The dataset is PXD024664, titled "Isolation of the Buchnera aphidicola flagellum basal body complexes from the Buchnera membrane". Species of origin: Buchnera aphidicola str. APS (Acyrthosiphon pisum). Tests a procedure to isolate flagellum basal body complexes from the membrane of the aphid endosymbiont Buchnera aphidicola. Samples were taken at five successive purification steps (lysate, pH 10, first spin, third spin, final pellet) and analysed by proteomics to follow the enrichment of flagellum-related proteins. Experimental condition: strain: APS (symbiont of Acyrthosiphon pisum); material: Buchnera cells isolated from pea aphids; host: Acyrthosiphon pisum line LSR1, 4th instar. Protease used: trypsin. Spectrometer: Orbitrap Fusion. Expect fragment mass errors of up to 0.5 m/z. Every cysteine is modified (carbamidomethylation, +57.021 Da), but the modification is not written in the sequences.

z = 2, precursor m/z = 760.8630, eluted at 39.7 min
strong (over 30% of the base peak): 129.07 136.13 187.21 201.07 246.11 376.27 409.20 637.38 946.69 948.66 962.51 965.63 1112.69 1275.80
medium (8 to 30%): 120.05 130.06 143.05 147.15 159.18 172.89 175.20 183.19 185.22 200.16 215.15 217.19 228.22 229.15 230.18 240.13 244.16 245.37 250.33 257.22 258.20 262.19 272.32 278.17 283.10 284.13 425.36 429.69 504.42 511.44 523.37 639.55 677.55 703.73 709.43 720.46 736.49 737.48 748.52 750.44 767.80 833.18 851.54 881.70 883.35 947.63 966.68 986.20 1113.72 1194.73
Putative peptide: MNYFNTLNFTQK, 0.99
Mods: none
Mass error: -1.0 ppm
Matched intensity: 43%
Cleavages seen: 9 of 11
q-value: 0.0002
Protein: Ketol-acid reductoisomerase (NADP(+)) (ilvC, P57655)
Location: 1-12
Neutral mass: 1519.711 Da
Order not fixed by the main ion series: M1-N2, T10-Q11
Identified fragments: [(120.05, "F immonium"), (129.07, "y_1-H2O"), (136.13, "Y immonium"), (147.15, "y_1"), (228.22, "b_2-H2O"), (229.15, "b_2-NH3"), (246.11, "b_2"), (257.22, "y_2-H2O"), (376.27, "y_3"), (409.20, "b_3"), (523.37, "y_4"), (637.38, "y_5"), (750.44, "y_6"), (851.54, "y_7"), (965.63, "y_8"), (966.68, "y_8 isotope"), (1112.69, "y_9"), (1113.72, "y_9 isotope"), (1275.80, "y_10")]